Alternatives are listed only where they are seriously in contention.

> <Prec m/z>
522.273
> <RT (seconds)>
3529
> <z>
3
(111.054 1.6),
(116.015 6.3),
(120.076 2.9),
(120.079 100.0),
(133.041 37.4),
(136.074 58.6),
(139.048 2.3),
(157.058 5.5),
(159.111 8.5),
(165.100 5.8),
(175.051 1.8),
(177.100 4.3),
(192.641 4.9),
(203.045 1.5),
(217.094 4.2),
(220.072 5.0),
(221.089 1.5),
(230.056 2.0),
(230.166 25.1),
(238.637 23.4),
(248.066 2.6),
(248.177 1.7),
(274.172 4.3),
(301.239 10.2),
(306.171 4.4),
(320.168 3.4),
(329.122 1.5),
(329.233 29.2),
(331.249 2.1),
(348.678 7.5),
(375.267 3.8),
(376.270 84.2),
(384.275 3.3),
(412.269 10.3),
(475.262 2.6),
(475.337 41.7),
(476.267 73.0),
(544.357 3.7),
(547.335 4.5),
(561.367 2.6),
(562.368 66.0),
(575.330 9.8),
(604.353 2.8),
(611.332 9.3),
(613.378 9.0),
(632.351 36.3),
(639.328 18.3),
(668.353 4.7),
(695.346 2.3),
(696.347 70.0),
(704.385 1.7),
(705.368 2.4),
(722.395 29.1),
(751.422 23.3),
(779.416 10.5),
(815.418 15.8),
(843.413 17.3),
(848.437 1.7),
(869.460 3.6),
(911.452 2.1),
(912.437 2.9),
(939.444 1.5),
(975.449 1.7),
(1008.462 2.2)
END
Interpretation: (+229.16)-VM(+15.99)YGFC(+57.02)SVK(+229.16)
Probability: 0.99
Also possible: nothing close
PTMs: a TMT 6/10/11-plex tag on the N-terminus, oxidation on M2, carbamidomethylation on C6 and a TMT 6/10/11-plex tag on K9
Theoretical neutral mass: 1563.8195 Da
Share of listed intensity explained: 83%
Backbone bonds with an ion: 8 of 8
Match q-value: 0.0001
Protein match: Drebrin (Dbn1, Q9QXS6)
Position in protein: 63-71
Species: Mus musculus
Measured neutral mass: 1563.797 Da
Annotation: {"120.079": "imm F", "376.270": "y1", "476.267": "b2", "696.347": "b4", "562.368": "y3", "136.074": "imm Y", "475.337": "y2", "133.041": "imm C(cam)", "632.351": "b4-CH4SO", "329.233": "b1", "722.395": "y4", "230.166": "whole tag", "639.328": "b3", "843.413": "b5", "815.418": "a5", "779.416": "b5-CH4SO", "412.269": "b2-CH4SO", "301.239": "a1", "575.330": "b3-CH4SO", "611.332": "a3", "220.072": "int C(+57.02)S-CO", "668.353": "a4", "544.357": "y3-H2O", "869.460": "y5", "248.066": "int C(+57.02)S", "705.368": "y4-NH3", "230.056": "int C(+57.02)S-H2O", "704.385": "y4-H2O", "939.444": "b6-CH4SO", "221.089": "int YG"}

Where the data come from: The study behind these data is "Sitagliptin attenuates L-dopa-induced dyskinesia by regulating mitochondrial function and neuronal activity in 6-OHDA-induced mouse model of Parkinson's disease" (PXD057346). The biological material was derived from Mus musculus. Striatal proteins digested on S-Trap with trypsin/LysC, TMT 11-plex labelled, pooled, high-pH reversed-phase fractionated into 24 fractions; nanoLC on C18 with Orbitrap Exploris 240 plus FAIMS Pro (CV -45/-60), HCD MS/MS. Sample conditions: run type: fraction series; material: striatum; mixed conditions: vehicle + L-dopa and sitagliptin + L-dopa; fraction: fraction 01. Proteins were cut into peptides with trypsin. Instrument = Orbitrap Exploris 240; fragmentation = HCD.